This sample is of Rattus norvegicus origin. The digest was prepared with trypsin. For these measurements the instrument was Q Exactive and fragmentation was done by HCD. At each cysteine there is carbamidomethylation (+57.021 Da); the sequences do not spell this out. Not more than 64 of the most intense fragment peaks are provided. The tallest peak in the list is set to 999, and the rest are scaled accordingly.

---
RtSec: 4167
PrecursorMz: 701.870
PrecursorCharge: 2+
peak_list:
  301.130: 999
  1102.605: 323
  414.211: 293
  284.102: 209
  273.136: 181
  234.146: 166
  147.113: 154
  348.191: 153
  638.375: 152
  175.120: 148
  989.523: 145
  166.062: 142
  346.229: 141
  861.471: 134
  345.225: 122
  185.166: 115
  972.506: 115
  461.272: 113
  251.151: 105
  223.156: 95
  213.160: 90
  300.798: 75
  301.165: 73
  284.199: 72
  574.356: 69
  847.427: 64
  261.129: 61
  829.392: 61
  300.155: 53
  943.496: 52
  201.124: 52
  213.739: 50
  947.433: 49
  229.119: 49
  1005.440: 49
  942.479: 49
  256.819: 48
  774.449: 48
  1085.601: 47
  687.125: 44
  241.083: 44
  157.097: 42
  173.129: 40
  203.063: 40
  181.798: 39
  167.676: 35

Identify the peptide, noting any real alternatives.
YHLQSAELLNSK
Match probability: 99%

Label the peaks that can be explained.
147.113 y1 | 234.146 y2 | 348.191 y3 | 461.272 y4 | 574.356 y5 | 774.449 y7 | 861.471 y8 | 989.523 y9 | 1102.605 y10 | 301.130 b2 | 414.211 b3 | 829.392 b7 | 942.479 b8 | 972.506 y9-NH3 | 1085.601 y10-NH3 | 273.136 a2 | 223.156 internal-HL-CO | 251.151 internal-HL

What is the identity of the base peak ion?
For m/z 301.130, the assignment is b2: the first 2 residues (YH), charge 1+.